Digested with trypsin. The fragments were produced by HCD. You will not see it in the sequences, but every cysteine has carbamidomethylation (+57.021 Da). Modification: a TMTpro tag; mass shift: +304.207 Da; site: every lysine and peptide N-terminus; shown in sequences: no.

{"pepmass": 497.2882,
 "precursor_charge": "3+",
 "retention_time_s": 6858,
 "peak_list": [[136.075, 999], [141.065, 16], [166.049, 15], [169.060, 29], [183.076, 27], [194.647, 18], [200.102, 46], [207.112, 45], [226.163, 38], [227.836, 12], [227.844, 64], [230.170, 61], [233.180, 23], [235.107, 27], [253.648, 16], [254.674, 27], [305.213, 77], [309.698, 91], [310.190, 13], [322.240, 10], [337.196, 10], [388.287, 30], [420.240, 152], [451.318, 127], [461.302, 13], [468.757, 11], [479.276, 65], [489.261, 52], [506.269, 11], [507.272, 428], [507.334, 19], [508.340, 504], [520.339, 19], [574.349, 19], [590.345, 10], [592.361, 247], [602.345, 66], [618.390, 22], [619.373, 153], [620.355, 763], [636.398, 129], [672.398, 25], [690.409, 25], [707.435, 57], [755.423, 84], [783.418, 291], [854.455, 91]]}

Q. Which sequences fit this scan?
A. DSLYAQGK
How sure: 99%
Competing matches: none

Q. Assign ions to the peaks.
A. Y immonium at 136.075, b3 at 620.355, y2 at 508.340, b2 at 507.272, b4 at 783.418, a3 at 592.361, y3-NH3 at 619.373, b1 at 420.240, y3 at 636.398, y1 at 451.318, b5 at 854.455, a4 at 755.423, tag ion at 305.213, b3-H2O at 602.345, a2 at 479.276, y4 at 707.435, b2-H2O at 489.261, int. AQ at 200.102, int. YA-CO at 207.112, y1²⁺ at 226.163, int. YA at 235.107, y2²⁺ at 254.674, y4-NH3 at 690.409, y3-H2O at 618.390, y3-NH3²⁺ at 310.190